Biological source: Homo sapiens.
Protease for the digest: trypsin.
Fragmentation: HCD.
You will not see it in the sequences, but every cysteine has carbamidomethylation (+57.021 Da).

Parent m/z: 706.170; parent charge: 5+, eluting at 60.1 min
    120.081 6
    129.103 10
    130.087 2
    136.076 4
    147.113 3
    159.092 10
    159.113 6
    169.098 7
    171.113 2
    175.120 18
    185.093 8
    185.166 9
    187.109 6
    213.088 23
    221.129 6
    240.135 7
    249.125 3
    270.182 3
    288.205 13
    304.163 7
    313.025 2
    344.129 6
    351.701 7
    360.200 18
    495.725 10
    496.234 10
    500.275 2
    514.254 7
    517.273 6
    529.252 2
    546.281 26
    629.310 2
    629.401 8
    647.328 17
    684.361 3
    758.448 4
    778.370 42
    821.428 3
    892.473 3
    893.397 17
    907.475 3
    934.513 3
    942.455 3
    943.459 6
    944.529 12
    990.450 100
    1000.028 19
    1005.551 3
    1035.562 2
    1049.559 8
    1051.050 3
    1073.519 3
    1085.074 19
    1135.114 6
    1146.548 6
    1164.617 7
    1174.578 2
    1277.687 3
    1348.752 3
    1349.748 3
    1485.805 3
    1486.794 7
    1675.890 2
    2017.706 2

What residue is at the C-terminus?
That is arginine (R).

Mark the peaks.
159.092: imm. W, 159.113: a2, 169.098: b2-H2O, 171.113: int(VA), 175.120: y1, 185.093: int(PS), 187.109: b2, 213.088: int(PD), 240.135: b3-H2O, 270.182: int(VAV), 344.129: int(PDM), 360.200: y3, 495.725: y8++, 500.275: b5, 514.254: int(PSITD), 529.252: y4-NH3, 546.281: y4, 629.310: y5-H2O, 647.328: y5, 778.370: y6, 893.397: y7, 990.450: y8, 1000.028: b18++, 1049.559: b19++, 1085.074: b20++, 1146.548: y10, 1164.617: b10, 1277.687: b11, 1485.805: b13

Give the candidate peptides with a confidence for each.
VSALEVEWHLLAHPSITDVAVIGVPDMTWGQR
Certainty: 99%

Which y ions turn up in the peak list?
y1, y3, y4, y5, y6, y7, y8 and y10.